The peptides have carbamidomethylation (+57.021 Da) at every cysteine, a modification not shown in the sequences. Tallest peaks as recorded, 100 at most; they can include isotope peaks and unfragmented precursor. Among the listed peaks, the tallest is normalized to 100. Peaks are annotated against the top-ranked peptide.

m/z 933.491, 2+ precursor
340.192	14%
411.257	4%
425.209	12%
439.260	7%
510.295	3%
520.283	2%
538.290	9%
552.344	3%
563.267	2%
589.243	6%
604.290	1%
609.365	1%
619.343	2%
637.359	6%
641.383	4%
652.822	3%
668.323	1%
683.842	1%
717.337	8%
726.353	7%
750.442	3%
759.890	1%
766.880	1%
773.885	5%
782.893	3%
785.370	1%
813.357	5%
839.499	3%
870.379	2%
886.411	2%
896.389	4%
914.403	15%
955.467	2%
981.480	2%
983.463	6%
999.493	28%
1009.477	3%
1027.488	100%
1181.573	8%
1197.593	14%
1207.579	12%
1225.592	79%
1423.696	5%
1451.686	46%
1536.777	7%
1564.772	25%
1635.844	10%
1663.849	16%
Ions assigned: 425.21 [int(PTPE)], 439.26 [int(PELV)], 538.29 [int(PTPEL)], 552.34 [int(PELVL)], 563.27 [b4], 604.29 [b10-H2O(2+)], 637.36 [int(PTPELV)], 641.38 [y6], 652.82 [b11-H2O(2+)], 717.34 [b12-H2O(2+)], 726.35 [b12(2+)], 773.89 [b13-H2O(2+)], 782.89 [b13(2+)], 813.36 [b6], 839.50 [y8], 886.41 [a7], 896.39 [b7-H2O], 914.40 [b7], 999.49 [a8], 1009.48 [b8-H2O], 1027.49 [b8], 1197.59 [a10], 1207.58 [b10-H2O], 1225.59 [b10], 1423.70 [a12], 1451.69 [b12], 1536.78 [a13], 1564.77 [b13], 1635.84 [a14], 1663.85 [b14]
Plausible peptides:
1) RENYSYTLPTPELVLA, probability 99%
Chemical formula: C85H132N20O27
Matched intensity: 88%
Bonds covered: 8 of 15
Cleavage: one end was not made by the enzyme

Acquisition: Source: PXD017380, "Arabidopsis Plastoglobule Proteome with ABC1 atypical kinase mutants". The sample material stems from Arabidopsis thaliana. Sample details: strain: Col-0; time: 2.5 weeks growth; medium: soil, 16 hour photoperiod. Protease: trypsin. For these measurements the instrument was Q Exactive.